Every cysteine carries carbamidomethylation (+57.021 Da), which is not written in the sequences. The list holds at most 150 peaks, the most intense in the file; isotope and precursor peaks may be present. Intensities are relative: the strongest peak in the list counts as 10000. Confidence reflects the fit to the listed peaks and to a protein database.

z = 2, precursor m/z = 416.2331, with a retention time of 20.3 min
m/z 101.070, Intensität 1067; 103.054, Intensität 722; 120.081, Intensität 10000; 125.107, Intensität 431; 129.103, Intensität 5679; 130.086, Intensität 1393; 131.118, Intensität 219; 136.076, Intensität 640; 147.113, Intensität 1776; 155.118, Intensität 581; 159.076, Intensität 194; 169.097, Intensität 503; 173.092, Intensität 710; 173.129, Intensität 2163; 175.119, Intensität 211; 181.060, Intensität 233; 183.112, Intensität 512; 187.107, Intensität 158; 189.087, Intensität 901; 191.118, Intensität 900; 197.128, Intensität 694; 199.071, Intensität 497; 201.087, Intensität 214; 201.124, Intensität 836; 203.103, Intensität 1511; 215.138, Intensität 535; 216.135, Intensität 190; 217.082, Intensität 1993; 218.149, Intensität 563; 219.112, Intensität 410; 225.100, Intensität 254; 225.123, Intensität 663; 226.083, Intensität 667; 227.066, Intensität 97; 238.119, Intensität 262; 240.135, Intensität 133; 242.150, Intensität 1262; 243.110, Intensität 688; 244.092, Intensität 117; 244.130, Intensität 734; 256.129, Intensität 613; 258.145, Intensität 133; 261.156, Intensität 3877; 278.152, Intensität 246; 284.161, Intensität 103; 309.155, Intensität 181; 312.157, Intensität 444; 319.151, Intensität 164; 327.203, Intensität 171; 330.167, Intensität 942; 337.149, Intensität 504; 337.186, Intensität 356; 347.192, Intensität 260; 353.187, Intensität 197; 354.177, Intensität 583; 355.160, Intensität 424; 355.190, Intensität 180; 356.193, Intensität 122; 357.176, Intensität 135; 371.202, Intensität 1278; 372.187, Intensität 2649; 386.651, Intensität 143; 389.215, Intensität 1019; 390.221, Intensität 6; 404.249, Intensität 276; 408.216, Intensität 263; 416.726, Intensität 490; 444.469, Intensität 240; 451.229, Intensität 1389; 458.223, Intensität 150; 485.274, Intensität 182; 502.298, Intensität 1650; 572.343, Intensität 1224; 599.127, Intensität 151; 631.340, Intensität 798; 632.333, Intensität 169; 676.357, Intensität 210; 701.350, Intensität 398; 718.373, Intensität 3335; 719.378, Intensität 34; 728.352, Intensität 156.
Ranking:
  LSELQNK, probability 0.99
Modifications: none
Cleavages seen: 6 of 6
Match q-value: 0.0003
Order taken from the database: none
Interpreted peaks: [(129.10, "y1-H2O"), (261.16, "y2"), (718.37, "y6"), (372.19, "y3-NH3"), (173.13, "a2"), (147.11, "y1"), (502.30, "y4"), (130.09, "y1-NH3"), (371.20, "y3-H2O"), (101.07, "imm. Q"), (389.22, "y3"), (330.17, "b3"), (201.12, "b2"), (631.34, "y5"), (244.13, "y2-NH3"), (183.11, "b2-H2O"), (312.16, "b3-H2O"), (701.35, "y6-NH3"), (485.27, "y4-NH3"), (458.22, "int. SELQ"), (356.19, "int. LQN"), (719.38, "y6 isotope"), (390.22, "y3 isotope")]

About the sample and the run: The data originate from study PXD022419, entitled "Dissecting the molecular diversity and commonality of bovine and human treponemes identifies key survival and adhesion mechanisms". Recorded for this sample: material: cell pellet. Digestion protease: trypsin. MS/MS acquired on Q Exactive.